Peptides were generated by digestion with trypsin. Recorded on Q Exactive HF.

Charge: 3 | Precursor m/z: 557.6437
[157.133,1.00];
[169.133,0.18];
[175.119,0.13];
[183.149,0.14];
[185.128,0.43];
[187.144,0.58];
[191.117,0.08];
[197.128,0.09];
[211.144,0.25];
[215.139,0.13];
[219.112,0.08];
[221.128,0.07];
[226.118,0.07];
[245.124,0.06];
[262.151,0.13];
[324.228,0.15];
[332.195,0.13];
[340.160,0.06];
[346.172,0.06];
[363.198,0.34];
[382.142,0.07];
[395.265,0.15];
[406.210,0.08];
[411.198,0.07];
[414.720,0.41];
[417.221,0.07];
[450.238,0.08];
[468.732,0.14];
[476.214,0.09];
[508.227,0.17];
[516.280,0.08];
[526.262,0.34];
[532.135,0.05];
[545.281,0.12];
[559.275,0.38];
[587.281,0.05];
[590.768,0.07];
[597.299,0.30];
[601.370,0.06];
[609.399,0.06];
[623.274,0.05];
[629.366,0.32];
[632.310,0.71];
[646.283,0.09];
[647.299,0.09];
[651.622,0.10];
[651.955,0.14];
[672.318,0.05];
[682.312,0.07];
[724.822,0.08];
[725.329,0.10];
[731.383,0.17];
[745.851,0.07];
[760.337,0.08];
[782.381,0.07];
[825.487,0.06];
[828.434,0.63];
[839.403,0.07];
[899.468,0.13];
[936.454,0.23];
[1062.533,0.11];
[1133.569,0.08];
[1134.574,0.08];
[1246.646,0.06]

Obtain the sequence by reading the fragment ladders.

The neutral mass calculated from the precursor m/z 557.6437 and charge 3+ is 1669.909 Da.

y ions: C-terminus first, starting mass water plus a proton (19.018):
y1 175.119: +156.101 = R
y3 417.221: +242.102 = maybe N + Q; order not shown
y4 545.281: +128.060 = Q
y5 632.310: +87.029 = S
y6 731.383: +99.073 = V
y7 828.434: +97.051 = P
y8 899.468: +71.034 = A
y9 1062.533: +163.065 = Y
y10 1133.569: +71.036 = A
y11 1246.646: +113.077 = L/I
MH+ exceeds the last y ion by 424.27, corresponding to a gap (residues unknown)

Start at 1.007 (a proton) and follow the b series from the N-terminus:
b2 215.139: +214.132 = maybe L/I + T; order not shown
b ion 609.399: +394.260 = a gap (residues unknown)

Given the precursor mass, the b ion at 215.139 and the y ion at 1246.646 break bonds that are 210.14 apart: maybe L/I + P; order not shown

These singly charged ions give only part of the sequence: <214.132><210.14>LAYAPVSQ<242.102>R. Each L may be isoleucine.

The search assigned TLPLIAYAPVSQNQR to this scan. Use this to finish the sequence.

TL accounts for the 214.132 gap (calc. 214.132).
PL accounts for the 210.14 gap (calc. 210.137).
NQ accounts for the 242.102 gap (calc. 242.102).
Peptide mass: 1669.915 Da (calculated).

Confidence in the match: confident
Fragment ions:
m/z 175.119: y1
m/z 187.144: a2
m/z 197.128: b2-18
m/z 215.139: b2
m/z 324.228: int LPL
m/z 395.265: int PLIA
m/z 406.210: y7-17^2+
m/z 414.720: y7^2+
m/z 417.221: y3
m/z 450.238: y8^2+
m/z 526.262: int PVSQN
m/z 545.281: y4
m/z 609.399: b6
m/z 629.366: int PLIAYA
m/z 632.310: y5
m/z 731.383: y6
m/z 825.487: b8-18
m/z 828.434: y7
m/z 899.468: y8
m/z 1062.533: y9
m/z 1133.569: y10
m/z 1134.574: y10 isotope
m/z 1246.646: y11